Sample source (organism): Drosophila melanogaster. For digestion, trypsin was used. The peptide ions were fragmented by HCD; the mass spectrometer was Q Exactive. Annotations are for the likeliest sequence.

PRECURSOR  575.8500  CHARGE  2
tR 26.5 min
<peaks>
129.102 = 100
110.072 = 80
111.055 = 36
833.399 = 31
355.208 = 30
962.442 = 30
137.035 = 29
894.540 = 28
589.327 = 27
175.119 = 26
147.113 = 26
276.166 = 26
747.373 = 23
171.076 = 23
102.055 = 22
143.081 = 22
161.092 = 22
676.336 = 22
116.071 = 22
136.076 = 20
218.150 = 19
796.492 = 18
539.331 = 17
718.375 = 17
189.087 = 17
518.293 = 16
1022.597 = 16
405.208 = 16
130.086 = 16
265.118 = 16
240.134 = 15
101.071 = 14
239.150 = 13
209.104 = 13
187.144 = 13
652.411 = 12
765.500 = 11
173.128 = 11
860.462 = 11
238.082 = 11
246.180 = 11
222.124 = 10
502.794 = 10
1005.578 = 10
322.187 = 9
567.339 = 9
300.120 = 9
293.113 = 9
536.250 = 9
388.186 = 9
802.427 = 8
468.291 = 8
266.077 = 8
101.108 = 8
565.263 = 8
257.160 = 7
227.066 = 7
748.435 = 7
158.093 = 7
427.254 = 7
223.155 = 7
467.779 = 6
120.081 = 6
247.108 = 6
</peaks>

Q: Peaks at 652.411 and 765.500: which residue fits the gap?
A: That is a gap of 113.089, so it matches leucine or isoleucine (L/I) (residue mass 113.084).

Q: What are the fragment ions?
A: 147.113 (y1), 218.150 (y2), 355.208 (y3), 468.291 (y4), 539.331 (y5), 652.411 (y6), 765.500 (y7), 894.540 (y8), 1022.597 (y9), 257.160 (b2), 796.492 (b7), 502.794 (b9^2), 129.102 (y1-H2O), 130.086 (y1-NH3), 1005.578 (y9-NH3), 239.150 (b2-H2O), 240.134 (b2-NH3), 101.108 (a1), 567.339 (prec-NH3^2), 322.187 (internal-ALH), 427.254 (internal-ELIA), 101.071 (immonium Q), 102.055 (immonium E), 110.072 (immonium H)

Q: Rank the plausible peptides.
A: KQELIALHAK - almost certain

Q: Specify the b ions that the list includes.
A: b2, b7 and b9.